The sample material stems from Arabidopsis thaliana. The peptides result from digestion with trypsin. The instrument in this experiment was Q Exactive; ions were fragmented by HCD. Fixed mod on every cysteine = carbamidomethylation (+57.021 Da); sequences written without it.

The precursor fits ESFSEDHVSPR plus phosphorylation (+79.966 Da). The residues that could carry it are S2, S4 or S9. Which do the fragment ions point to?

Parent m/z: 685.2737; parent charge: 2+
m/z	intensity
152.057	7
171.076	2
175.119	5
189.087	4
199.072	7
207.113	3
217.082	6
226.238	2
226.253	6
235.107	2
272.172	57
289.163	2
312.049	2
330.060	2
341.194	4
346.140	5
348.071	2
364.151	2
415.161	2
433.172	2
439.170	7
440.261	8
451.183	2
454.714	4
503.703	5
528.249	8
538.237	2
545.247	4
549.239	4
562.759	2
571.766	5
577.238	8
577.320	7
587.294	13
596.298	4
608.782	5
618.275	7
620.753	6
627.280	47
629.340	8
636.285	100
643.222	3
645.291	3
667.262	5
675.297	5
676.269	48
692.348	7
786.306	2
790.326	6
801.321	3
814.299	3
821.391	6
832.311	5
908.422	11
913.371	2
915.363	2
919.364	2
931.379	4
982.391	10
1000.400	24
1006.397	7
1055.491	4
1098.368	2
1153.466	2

y3 at 439.170, y5 at 675.297 and y6 at 790.326 will fit S9 but will not fit S4. Checked against y3 at 439.170, y9^2+ at 577.238 and y8 at 1006.397: S9 fits, no fit for S2. The site is S9, that is, ESFSEDHVS[Phospho]PR.

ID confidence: 0.99
Annotated peaks: 175.119 y1 | 189.087 a2 | 199.072 b2-18 | 207.113 int(SF-28) | 217.082 b2 | 235.107 int(SF) | 272.172 y2 | 289.163 y5-98^2+ | 341.194 y3-98 | 346.140 b3-18 | 364.151 b3 | 433.172 b4-18 | 439.170 y3 | 440.261 y4-98 | 451.183 b4 | 454.714 y8-98^2+ | 503.703 y8^2+ | 528.249 y9-98^2+ | 538.237 y4 | 571.766 y10-98^2+ | 577.238 y9^2+ | 577.320 y5-98 | 620.753 y10^2+ | 636.285 precursor-98^2+ | 675.297 y5 | 676.269 precursor-18^2+ | 692.348 y6-98 | 790.326 y6 | 814.299 b7-18 | 821.391 y7-98 | 832.311 b7 | 908.422 y8-98 | 913.371 b8-18 | 919.364 y7 | 931.379 b8 | 1000.400 b9-98 | 1006.397 y8 | 1055.491 y9-98 | 1098.368 b9 | 1153.466 y9